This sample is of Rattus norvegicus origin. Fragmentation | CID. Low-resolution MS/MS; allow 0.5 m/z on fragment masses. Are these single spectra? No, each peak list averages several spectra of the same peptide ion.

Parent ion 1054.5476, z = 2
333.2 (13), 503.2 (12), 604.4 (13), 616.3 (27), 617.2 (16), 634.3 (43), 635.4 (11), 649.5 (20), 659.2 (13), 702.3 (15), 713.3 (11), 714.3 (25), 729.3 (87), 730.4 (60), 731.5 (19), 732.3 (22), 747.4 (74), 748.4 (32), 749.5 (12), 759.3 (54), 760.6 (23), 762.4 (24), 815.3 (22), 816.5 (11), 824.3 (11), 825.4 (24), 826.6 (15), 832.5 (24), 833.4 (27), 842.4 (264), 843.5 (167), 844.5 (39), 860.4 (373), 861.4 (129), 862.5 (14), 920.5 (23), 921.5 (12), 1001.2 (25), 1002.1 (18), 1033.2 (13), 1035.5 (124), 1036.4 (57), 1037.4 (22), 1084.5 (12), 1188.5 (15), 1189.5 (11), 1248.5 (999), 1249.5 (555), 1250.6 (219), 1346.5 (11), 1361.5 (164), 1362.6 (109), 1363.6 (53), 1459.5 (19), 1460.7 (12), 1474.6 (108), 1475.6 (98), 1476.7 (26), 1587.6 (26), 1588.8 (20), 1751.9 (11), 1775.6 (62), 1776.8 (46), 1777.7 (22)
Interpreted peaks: 616.3 [b6-H2O], 634.3 [b6], 635.4 [b6 isotope], 729.3 [b7-H2O], 747.4 [b7], 748.4 [b7 isotope], 762.4 [y7], 815.3 [y8-H2O], 832.5 [a8], 833.4 [y8], 842.4 [b8-H2O], 860.4 [b8], 861.4 [b8 isotope], 920.5 [y9], 921.5 [y9 isotope], 1188.5 [b11], 1189.5 [b11 isotope], 1248.5 [y12], 1249.5 [y12 isotope], 1361.5 [y13], 1362.6 [y13 isotope], 1474.6 [y14], 1475.6 [y14 isotope], 1587.6 [y15], 1775.6 [b17]
Best candidate: TGAQYILLPC(cam)ASALC(cam)GVSVK
Confidence: 0.90
Elemental formula: C92H154N24O28S2
Theoretical neutral mass: 2107.0806 Da
Matched intensity: 72%
Cleavages seen: 8 of 19
Protein match: Protein FAM234A (Fam234a, Q5M7W6)
Species: Rattus norvegicus